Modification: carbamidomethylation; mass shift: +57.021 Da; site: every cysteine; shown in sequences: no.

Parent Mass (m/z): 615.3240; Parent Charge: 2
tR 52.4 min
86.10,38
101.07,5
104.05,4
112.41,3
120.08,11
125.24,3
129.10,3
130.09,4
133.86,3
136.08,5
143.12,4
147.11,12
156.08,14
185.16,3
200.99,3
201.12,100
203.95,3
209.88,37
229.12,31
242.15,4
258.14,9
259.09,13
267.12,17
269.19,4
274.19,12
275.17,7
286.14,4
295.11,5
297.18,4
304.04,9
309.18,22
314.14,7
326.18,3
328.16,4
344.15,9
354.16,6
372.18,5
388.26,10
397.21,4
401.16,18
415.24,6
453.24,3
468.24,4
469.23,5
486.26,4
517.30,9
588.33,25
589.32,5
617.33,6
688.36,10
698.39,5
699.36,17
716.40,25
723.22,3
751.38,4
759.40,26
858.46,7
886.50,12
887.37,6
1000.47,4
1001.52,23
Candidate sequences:
1. DLDGIQAELQK, 99%
Chemical formula: C52H88N14O20
Mass error: +2.9 ppm
Cleavages seen: 9 of 10
Organism: Toxoplasma gondii
Precursor neutral mass: 1228.633 Da
Assignments: 86.10 [imm. L/I], 101.07 [imm. Q], 129.10 [y1-H2O+], 130.09 [y1-NH3+], 147.11 [y1+], 201.12 [a2+], 229.12 [b2+], 258.14 [y2-NH3+], 275.17 [y2+], 286.14 [internal LDG], 344.15 [b3+], 388.26 [y3+], 401.16 [b4+], 415.24 [y7++], 517.30 [y4+], 588.33 [y5+], 698.39 [y6-H2O+], 699.36 [y6-NH3+], 716.40 [y6+], 886.50 [y8+], 1001.52 [y9+]

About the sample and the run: The sample was obtained from Toxoplasma gondii. Peptides were produced with trypsin as the protease. Data were collected on Q Exactive HF.